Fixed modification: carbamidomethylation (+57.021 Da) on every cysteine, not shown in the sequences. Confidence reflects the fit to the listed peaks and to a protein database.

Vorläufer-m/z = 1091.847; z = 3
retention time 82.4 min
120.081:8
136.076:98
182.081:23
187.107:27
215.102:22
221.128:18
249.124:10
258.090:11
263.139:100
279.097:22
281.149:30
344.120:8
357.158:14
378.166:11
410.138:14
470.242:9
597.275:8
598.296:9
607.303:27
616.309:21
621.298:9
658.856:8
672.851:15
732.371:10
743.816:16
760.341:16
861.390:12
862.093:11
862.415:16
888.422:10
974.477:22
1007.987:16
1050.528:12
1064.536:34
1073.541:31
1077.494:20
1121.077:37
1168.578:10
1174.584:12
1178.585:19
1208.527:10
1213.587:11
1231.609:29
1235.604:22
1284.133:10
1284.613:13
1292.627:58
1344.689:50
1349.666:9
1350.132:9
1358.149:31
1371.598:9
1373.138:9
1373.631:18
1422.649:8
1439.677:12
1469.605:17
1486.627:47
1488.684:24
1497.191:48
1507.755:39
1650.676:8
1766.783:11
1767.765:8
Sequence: TFPNHYTIVTGLYPESHGIIDNNMYDVY, 0.99
Modifications: none | Chemical formula: C150H213N35O46S | Bond coverage: 20 of 27 | Organism: Rattus norvegicus | Precursor neutral mass: 3272.519 Da | Peptide ends: one end was not made by the enzyme | Order taken from the database: T1-F2, P3-H5, P14-G18
Fragment annotation: 182.081: y1, 281.149: y2, 1766.783: y15, 249.124: b2, 597.275: b5, 760.341: b6, 861.390: b7, 974.477: b8, 1073.541: b9, 1174.584: b10, 1231.609: b11, 616.309: b11^2, 1344.689: b12, 672.851: b12^2, 1507.755: b13, 1007.987: b18^2, 1064.536: b19^2, 1121.077: b20^2, 1178.585: b21^2, 1235.604: b22^2, 1292.627: b23^2, 1358.149: b24^2, 1439.677: b25^2, 1497.191: b26^2, 263.139: y2-H2O, 378.166: y3-H2O, 607.303: b11-H2O^2, 1488.684: b26-NH3^2, 221.128: a2, 187.107: int. DV-CO, 215.102: int. DV, 279.097: int. YD, 344.120: int. DNN, 410.138: int. MYD, 621.298: int. PESHGI, 120.081: immonium F, 136.076: immonium Y

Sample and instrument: The sample was obtained from Rattus norvegicus. The sample: material: decellularized polycaprolactone fiber reinforced biotube. The digestion used trypsin. How were the spectra acquired? On Orbitrap Fusion, using HCD.